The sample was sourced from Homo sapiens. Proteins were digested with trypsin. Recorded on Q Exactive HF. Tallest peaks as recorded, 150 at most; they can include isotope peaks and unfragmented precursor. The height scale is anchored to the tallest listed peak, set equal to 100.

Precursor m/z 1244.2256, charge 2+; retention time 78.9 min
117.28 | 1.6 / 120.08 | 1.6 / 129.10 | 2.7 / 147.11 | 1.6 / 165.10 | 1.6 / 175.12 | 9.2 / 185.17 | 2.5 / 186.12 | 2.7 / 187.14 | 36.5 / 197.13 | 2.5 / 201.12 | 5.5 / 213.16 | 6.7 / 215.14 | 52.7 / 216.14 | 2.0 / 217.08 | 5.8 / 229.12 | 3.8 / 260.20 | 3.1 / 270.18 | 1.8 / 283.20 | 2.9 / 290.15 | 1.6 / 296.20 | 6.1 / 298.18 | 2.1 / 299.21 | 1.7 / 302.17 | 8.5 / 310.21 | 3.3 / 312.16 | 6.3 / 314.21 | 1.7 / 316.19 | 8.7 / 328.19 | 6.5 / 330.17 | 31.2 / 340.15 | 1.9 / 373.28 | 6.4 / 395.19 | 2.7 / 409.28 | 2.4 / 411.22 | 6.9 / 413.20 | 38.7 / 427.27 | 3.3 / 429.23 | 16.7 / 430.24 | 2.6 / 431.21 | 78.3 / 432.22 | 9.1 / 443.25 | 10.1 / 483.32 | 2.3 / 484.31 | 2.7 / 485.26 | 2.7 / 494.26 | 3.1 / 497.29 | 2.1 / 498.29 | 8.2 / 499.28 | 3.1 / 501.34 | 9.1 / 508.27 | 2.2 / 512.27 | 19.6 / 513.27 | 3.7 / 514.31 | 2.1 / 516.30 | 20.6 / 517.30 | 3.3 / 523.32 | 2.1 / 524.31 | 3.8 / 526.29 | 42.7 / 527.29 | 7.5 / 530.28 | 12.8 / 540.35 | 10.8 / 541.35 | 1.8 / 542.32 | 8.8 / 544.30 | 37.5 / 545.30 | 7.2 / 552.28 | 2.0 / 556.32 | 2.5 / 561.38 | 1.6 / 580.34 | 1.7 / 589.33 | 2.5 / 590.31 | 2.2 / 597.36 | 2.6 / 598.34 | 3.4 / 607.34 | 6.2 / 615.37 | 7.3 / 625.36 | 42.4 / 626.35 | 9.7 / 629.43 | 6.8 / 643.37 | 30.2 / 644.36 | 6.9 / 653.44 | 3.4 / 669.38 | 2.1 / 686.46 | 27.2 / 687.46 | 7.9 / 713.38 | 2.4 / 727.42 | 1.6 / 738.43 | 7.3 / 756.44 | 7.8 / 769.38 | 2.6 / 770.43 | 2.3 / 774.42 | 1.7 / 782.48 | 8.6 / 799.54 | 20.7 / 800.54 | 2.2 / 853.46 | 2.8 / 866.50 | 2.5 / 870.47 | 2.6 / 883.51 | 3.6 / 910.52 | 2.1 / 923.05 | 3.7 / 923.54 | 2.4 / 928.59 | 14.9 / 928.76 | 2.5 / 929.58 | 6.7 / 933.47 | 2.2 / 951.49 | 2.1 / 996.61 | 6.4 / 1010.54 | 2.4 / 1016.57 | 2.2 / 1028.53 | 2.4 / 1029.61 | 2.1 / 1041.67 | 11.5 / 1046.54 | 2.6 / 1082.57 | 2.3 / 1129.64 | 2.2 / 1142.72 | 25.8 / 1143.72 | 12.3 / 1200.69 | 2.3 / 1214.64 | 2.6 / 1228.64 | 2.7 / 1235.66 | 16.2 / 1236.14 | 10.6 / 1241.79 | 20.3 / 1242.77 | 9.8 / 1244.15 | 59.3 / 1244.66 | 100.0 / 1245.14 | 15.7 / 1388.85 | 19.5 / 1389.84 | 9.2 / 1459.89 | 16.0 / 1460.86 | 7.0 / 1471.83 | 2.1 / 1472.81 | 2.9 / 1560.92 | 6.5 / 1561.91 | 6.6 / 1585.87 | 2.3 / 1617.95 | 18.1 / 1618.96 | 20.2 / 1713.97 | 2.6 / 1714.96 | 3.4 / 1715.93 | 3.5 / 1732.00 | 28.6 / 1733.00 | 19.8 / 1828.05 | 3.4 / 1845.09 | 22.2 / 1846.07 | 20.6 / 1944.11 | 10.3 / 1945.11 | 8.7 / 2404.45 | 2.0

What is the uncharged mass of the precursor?
Neutral mass: 2486.437 Da; formula: (m/z − 1.00728) × 2.

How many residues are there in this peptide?
A total of 23 residues.

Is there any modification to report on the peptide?
Modifications to report: none.

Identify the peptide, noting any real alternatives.
#1 TITDIVLNGTAFVTLEIGKQLIK, high, 99%

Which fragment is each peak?
- 147.11: y1
- 260.20: y2
- 373.28: y3
- 501.34: y4
- 629.43: y5
- 686.46: y6
- 799.54: y7
- 928.59: y8
- 1041.67: y9
- 1142.72: y10
- 1241.79: y11
- 1388.85: y12
- 1459.89: y13
- 1560.92: y14
- 1617.95: y15
- 1732.00: y16
- 866.50: y16++
- 1845.09: y17
- 923.05: y17++
- 215.14: b2
- 316.19: b3
- 431.21: b4
- 544.30: b5
- 643.37: b6
- 756.44: b7
- 129.10: y1-H2O
- 484.31: y4-NH3
- 1713.97: y16-H2O
- 1714.96: y16-NH3
- 1828.05: y17-NH3
- 197.13: b2-H2O
- 298.18: b3-H2O
- 413.20: b4-H2O
- 526.29: b5-H2O
- 625.36: b6-H2O
- 738.43: b7-H2O
- 853.46: b8-NH3
- 1010.54: b10-H2O
- 1082.57: b11-NH3
- 1228.64: b12-H2O
- 187.14: a2
- 516.30: a5
- 615.37: a6
- 185.17: int. IV-CO
- 186.12: int. GK
- 201.12: int. VT
- 213.16: int. IV
- 217.08: int. TD
- 229.12: int. DI
- 296.20: int. VTL-H2O
- 299.21: int. IGK
- 312.16: int. ITD-H2O
- 314.21: int. VTL
- 328.19: int. DIV
- 330.17: int. ITD
- 429.23: int. TDIV
- 443.25: int. ITDI
- 120.08: F immonium
- 216.14: b2 isotope
- 430.24: int. TDIV isotope
- 432.22: b4 isotope
- 517.30: a5 isotope
- 527.29: b5-H2O isotope
- 545.30: b5 isotope
- 626.35: b6-H2O isotope
- 687.46: y6 isotope
- 923.54: y17++ isotope
- 1143.72: y10 isotope
- 1561.91: y14 isotope
- 1733.00: y16 isotope

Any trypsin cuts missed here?
1, namely after K19.

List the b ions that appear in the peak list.
b2, b3, b4, b5, b6 and b7.

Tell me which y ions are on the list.
y1, y2, y3, y4, y5, y6, y7, y8, y9, y10, y11, y12, y13, y14, y15, y16 and y17.